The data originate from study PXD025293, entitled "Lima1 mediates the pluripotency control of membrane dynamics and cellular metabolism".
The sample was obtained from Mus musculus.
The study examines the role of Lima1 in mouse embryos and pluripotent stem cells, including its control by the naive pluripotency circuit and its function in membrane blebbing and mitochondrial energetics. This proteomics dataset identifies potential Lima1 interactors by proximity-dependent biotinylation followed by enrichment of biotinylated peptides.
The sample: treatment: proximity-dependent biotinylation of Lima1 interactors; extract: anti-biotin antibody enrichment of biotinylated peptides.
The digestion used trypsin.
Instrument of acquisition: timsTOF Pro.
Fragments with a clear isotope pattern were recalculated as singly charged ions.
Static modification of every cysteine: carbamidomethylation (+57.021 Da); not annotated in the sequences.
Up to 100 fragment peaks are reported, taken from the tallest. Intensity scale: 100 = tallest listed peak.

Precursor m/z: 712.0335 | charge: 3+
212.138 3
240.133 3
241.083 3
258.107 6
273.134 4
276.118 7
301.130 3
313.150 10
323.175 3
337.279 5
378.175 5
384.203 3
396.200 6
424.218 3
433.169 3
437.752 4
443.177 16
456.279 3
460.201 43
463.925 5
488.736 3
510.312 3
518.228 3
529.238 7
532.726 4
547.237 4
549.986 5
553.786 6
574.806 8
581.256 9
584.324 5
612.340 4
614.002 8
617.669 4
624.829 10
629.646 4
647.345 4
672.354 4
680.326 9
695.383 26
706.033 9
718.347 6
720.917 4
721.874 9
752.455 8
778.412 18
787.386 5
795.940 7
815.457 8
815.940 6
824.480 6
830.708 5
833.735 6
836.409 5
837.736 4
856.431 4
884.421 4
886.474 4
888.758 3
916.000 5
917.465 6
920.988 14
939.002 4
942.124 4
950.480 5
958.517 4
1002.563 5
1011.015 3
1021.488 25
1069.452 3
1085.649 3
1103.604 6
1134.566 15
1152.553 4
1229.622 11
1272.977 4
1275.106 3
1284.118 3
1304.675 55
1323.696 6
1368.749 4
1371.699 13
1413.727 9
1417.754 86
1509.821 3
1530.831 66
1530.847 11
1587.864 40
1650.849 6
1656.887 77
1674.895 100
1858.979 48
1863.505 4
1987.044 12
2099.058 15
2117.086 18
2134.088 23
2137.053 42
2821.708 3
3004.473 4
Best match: HYLDQLNHILGILGSPSQE (prob. 99%)
Precursor error: -3.2 ppm
Cleavages seen: 13 of 18
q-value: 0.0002
Peptide ends: one end was not made by the enzyme
Order not fixed by the main ion series: H1-Y2, L3-D4, Q5-N7, L10-G11
Interpreted peaks:
* 258.107 = y2-H2O
* 273.134 = a2
* 276.118 = y2
* 301.130 = b2
* 313.150 = internal PSQ
* 396.200 = b3-H2O
* 443.177 = y4-NH3
* 460.201 = y4
* 529.238 = b4
* 547.237 = y5
* 706.033 = precursor-H2O³⁺
* 856.431 = a7
* 884.421 = b7
* 886.474 = b16²⁺
* 920.988 = b17-H2O²⁺
* 1021.488 = b8
* 1134.566 = b9
* 1229.622 = b10-H2O
* 1304.675 = b11
* 1417.754 = b12
* 1530.847 = b13
* 1587.864 = b14
* 1656.887 = b15-H2O
* 1674.895 = b15
* 1858.979 = b17
* 1987.044 = b18
* 2134.088 = precursor